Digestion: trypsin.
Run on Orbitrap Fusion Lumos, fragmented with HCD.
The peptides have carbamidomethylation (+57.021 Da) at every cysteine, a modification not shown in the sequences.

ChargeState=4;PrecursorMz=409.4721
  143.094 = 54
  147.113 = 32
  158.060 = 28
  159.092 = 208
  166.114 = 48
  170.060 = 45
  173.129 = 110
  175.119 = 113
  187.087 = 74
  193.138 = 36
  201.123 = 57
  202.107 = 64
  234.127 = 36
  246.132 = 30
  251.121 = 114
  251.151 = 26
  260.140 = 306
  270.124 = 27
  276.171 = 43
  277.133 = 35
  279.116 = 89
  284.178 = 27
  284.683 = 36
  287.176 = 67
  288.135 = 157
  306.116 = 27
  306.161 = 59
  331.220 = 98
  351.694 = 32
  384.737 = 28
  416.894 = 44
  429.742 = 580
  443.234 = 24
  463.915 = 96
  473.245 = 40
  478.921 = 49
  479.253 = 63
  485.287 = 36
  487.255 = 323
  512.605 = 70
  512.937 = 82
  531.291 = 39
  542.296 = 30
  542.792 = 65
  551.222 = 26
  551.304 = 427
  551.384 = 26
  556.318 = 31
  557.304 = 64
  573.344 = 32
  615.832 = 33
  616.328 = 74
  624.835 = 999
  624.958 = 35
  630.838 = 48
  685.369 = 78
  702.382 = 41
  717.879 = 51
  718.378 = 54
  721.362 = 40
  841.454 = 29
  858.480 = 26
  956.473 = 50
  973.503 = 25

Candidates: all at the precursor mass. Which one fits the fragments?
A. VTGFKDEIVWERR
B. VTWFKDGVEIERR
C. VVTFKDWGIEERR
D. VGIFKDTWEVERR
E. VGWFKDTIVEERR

B (VTWFKDGVEIERR).

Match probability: 99%
Peak labels: immonium W (159.092), y2++ (166.114), a2 (173.129), y1 (175.119), b2 (201.123), int. TW-CO (260.140), int. TW-H2O (270.124), int. FK (276.171), y4++ (287.176), int. TW (288.135), y2 (331.220), y5++ (351.694), y10+++ (416.894), y7++ (429.742), y3-NH3 (443.234), y11+++ (478.921), y11+++ isotope (479.253), y8++ (487.255), y12+++ (512.605), y12+++ isotope (512.937), y9-H2O++ (542.296), y9-NH3++ (542.792), y9++ (551.304), y4-NH3 (556.318), y4 (573.344), y10-H2O++ (615.832), y10-NH3++ (616.328), y10++ (624.835), y5-NH3 (685.369), y5 (702.382), y11++ (717.879), y11++ isotope (718.378), y7-NH3 (841.454), y7 (858.480), y8-NH3 (956.473), y8 (973.503)